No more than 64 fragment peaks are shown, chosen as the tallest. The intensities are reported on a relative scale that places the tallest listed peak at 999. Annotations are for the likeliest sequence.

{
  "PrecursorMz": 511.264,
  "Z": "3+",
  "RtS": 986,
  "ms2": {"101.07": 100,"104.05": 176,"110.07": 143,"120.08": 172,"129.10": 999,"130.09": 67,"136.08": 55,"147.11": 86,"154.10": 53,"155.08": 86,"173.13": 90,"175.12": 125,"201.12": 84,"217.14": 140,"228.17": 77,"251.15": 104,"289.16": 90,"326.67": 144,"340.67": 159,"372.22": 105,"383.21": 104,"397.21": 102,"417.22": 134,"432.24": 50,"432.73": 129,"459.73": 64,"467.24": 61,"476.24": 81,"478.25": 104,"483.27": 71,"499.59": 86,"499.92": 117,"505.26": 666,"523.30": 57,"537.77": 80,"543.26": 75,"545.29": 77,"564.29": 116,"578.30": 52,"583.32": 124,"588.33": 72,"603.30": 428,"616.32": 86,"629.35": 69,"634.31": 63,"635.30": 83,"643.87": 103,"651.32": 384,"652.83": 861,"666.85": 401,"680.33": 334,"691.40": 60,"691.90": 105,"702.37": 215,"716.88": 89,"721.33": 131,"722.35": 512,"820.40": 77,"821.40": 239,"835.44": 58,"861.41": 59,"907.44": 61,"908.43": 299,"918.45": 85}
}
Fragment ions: 505.26 (precursor-H2O^3); 666.85 (y12^2); 651.32 (y6); 680.33 (b6-NH3); 702.37 (y13^2); 120.08 (imm(F)); 340.67 (b6-NH3^2); 110.07 (imm(H)); 417.22 (y4); 432.73 (b8-NH3^2); 175.12 (y1); 564.29 (y5); 397.21 (b7-NH3^2); 101.07 (a1); 289.16 (y3); 476.24 (b9-NH3^2); 543.26 (b5-NH3); 835.44 (y8); 432.24 (b8-H2O^2)
Peptide call: QAGFRHLASFQGGR, strong, 90%
Formula: C67H102N24O18
Calculated monoisotopic mass: 1530.7804 Da
Bond coverage: 8 of 13
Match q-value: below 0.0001
Protein: Histidinol-phosphatase (Amuc_1427, B2UKX6)
Residues: 247-260
Organism: Akkermansia muciniphila
Measured neutral mass: 1530.770 Da
Order not shown by the fragments: G3-H6, L7-A8

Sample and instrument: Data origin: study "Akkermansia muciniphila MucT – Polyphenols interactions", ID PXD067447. Organism(s): Akkermansia muciniphila ATCC BAA-835. The sample: strain: MucT (ATCC BAA-835); material: cells; medium: basal medium; treatment: vehicle control; time: 21 h. Cleavage enzyme: trypsin. Fragmentation: HCD; instrument: Orbitrap Exploris 480.